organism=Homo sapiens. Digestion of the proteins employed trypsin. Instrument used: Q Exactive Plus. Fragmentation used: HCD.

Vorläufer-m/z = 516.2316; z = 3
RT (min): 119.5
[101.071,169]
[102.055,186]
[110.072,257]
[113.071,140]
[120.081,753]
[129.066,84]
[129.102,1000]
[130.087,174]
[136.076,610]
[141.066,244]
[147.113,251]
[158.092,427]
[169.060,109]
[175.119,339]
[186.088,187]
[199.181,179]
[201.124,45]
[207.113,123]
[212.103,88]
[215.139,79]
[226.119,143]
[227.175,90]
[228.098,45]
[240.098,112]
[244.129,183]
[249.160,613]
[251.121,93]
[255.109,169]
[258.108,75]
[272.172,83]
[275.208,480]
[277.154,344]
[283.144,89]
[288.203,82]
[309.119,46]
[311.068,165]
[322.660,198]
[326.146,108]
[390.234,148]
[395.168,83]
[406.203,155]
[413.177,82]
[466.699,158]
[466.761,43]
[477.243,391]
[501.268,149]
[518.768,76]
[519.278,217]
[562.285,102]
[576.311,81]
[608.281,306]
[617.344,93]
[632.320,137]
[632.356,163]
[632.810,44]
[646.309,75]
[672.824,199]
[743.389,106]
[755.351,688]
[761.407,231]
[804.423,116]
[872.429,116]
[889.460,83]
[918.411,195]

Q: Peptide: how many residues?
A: A total of 13 residues.

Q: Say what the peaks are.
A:
immonium Q	101.071
immonium E	102.055
immonium F	120.081
y1-18	129.102
y1-17	130.087
y1	147.113
a2	158.092
b2-17	169.060
b2	186.088
b3-98	255.109
y2	275.208
b4-98	326.146
y3	390.234
b5-98	413.177
y4-18	501.268
y8(2+)	518.768
y4	519.278
y9(2+)	562.285
y11-98(2+)	632.320
y5	632.356
y6-18	743.389
y6	761.407
y7-17	872.429
y7	889.460

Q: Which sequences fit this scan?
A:
1) NAS[Phospho]ASFQELEDKK, probability 0.98
Another precursor seems to contribute: IYFMAGSSR, charge 2, m/z 516.25; its peaks: y1 175.119, b2 277.154, y4 406.203, y5 477.243, y6 608.281, y7 755.351, y8 918.411